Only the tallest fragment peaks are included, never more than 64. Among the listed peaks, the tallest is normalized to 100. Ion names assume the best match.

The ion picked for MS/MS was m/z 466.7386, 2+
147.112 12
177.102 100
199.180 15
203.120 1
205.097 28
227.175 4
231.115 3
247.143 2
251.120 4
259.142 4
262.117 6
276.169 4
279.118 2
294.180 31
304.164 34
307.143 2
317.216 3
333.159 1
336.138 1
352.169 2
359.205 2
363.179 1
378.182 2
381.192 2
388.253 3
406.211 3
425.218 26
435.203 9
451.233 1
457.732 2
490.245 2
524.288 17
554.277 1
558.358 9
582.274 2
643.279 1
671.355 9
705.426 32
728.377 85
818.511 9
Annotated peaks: 147.112 is y1, 294.180 is y2, 425.218 is y3, 524.288 is y4, 671.355 is y5, 728.377 is y6, 205.097 is b2, 262.117 is b3, 276.169 is y2-H2O, 490.245 is b5-H2O, 177.102 is a2, 457.732 is prec-H2O 2+, 203.120 is internal VM-CO, 231.115 is internal VM, 247.143 is internal FV, 304.164 is internal GFV, 378.182 is internal FVM, 435.203 is internal GFVM, 451.233 is internal FGFV
Proposed peptides:
1. GFGFVMFK	0.99
Modified residues: none; Chemical formula: C47H65N9O9S; Calculated monoisotopic mass: 931.4626 Da; Precursor error: +0.1 ppm; Observed mass: 931.463 Da; Order not shown by the fragments: G1-F2

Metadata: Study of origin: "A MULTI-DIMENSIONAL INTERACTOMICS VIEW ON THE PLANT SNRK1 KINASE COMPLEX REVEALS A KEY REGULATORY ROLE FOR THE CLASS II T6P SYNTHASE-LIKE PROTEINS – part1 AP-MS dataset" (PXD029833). The sample is from Arabidopsis thaliana. The proteins underwent trypsin digestion.